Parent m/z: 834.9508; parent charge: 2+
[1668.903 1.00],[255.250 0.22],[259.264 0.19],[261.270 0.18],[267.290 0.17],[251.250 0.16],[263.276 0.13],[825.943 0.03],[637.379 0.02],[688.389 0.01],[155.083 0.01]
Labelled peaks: 637.379 y3+, 688.389 b5+, 825.943 p-H2O++, 1668.903 p+
Best hit: [+304.2071]-AGPSAQSEGEK[+304.2071]
Estimated probability: 0.60

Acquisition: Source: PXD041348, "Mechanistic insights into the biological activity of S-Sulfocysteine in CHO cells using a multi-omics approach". Sample origin: Cricetulus griseus. Digestion enzyme: trypsin. Instrument = timsTOF Pro.